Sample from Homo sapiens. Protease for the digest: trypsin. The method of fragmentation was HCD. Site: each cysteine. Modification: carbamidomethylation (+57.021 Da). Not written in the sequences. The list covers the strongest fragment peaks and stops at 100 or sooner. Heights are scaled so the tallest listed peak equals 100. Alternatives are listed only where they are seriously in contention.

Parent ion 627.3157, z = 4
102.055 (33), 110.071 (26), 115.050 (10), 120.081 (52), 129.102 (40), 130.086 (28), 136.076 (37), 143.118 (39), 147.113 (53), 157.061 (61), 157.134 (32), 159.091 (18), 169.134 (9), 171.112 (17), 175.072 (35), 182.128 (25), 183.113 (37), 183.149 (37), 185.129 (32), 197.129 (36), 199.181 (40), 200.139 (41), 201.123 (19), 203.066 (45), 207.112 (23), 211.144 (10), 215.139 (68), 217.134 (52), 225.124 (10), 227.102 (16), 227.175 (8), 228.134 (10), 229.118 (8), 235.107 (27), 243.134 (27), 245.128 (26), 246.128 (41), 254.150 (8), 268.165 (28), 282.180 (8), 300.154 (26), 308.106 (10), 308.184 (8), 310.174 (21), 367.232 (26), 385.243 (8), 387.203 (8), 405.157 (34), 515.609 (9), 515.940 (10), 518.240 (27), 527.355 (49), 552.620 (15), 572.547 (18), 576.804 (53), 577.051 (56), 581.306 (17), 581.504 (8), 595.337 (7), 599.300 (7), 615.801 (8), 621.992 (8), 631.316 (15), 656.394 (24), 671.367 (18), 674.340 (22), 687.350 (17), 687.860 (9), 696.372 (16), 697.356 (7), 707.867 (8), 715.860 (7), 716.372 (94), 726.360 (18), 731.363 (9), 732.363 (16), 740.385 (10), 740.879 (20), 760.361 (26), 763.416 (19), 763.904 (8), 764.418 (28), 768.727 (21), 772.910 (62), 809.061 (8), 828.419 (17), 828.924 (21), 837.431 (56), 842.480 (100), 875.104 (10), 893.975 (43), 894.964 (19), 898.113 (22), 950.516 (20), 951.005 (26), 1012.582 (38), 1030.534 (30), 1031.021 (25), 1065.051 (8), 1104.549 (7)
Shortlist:
1. SDPFCLLELGNDRLQTHTVYK: 0.99
Modified residues: only the fixed ones; Formula: C110H172N30O35S; Bonds covered: 10 of 20; Source protein: Multiple C2 and transmembrane domain-containing protein 2 (MCTP2, Q6DN12); Position in protein: 530-550; Observed mass: 2505.234 Da; Residues whose order the peaks leave open: S1-D2, P3-F4, N11-V19
Peak annotations: 147.113 [y1], 310.174 [y2], 687.860 [y11²⁺], 716.372 [y12²⁺], 772.910 [y13²⁺], 515.609 [y13³⁺], 837.431 [y14²⁺], 893.975 [y15²⁺], 950.516 [y16²⁺], 1030.534 [y17²⁺], 687.350 [y17³⁺], 768.727 [y19³⁺], 203.066 [b2], 129.102 [y1-H2O], 130.086 [y1-NH3], 731.363 [y6-NH3], 707.867 [y12-NH3²⁺], 763.904 [y13-H2O²⁺], 828.419 [y14-H2O²⁺], 828.924 [y14-NH3²⁺], 175.072 [a2], 300.154 [internal ELG], 387.203 [internal CLL], 405.157 [internal PFC], 518.240 [internal PFCL], 102.055 [imm(E)], 110.071 [imm(H)], 120.081 [imm(F)], 136.076 [imm(Y)], 515.940 [y13³⁺ 13C]